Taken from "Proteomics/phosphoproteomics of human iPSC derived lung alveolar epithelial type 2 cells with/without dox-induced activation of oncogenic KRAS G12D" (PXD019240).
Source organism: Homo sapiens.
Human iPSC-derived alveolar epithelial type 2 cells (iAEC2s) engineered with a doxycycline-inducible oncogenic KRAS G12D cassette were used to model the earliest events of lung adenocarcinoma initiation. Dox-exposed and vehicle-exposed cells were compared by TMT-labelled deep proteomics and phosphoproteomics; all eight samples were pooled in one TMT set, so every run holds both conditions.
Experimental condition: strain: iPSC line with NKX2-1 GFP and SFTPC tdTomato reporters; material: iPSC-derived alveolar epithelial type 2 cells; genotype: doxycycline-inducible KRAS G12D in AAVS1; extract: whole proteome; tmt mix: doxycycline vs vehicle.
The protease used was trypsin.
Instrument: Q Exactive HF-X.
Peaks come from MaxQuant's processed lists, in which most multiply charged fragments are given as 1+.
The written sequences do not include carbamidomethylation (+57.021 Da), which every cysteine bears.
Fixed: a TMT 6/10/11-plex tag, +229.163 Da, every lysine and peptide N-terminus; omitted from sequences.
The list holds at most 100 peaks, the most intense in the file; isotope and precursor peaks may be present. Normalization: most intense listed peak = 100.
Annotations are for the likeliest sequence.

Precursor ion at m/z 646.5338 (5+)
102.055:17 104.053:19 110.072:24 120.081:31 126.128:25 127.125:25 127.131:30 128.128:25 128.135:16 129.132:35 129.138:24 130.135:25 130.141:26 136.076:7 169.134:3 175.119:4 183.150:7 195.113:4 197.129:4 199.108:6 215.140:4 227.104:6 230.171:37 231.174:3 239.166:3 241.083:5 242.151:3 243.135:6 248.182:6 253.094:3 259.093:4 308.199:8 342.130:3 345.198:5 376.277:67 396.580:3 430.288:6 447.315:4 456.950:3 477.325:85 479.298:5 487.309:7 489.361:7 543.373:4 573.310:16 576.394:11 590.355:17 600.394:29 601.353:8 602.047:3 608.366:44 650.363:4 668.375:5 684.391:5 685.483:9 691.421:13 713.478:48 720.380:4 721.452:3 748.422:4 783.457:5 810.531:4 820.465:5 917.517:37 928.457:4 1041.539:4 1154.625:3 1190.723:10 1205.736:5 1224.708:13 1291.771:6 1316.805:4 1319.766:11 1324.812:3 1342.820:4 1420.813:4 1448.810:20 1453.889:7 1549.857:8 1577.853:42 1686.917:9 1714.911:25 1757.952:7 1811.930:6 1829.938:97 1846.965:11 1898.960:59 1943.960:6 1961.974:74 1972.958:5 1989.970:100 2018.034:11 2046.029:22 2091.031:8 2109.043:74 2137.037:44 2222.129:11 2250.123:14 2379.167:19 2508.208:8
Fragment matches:
y1 +K 376.277
y2 +T 477.325
y2^2 239.166
y3 +M 608.366
y4 +I 721.452
b1 +D 345.198
b3 +ID 573.310
b4 +F 720.380
b6 +LK 1190.723
b7 +E 1319.766
b8 +E 1448.810
b9 +E 1577.853
b10 +H 1714.911
b11 +D 1829.938
b12 +C 1989.970
b13 +F 2137.037
b14 +L 2250.123
b15 +E 2379.167
b16 +E 2508.208
y3-H2O 590.355
b11-H2O 1811.930
b12-NH3 1972.958
a2 430.288
a7 1291.771
a8 1420.813
a9 1549.857
a10 1686.917
a12 1961.974
a13 2109.043
a14 2222.129
int LE-CO 215.140
int EE-H2O 241.083
int LE 243.135
int HD 253.094
int EE 259.093
int KE 487.309
int LKE 600.394
imm. E 102.055
imm. M 104.053
imm. H 110.072
imm. F 120.081
intact tag 230.171
reporter 126.128
reporter 127.125
reporter 127.131
reporter 128.128
reporter 128.135
reporter 129.132
reporter 129.138
reporter 130.135
reporter 130.141
intact tag 13C 231.174
Best match: DIDFLKEEEHDCFLEEIMTK
Confidence: 99%
Other possibilities: none found
Mods: only the fixed ones
Molecular formula: C135[13C]12H229N28[15N]3O45S2
Precursor error: -0.4 ppm
Intensity explained: 75%
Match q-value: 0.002
Organism: Homo sapiens
Neutral mass: 3227.633 Da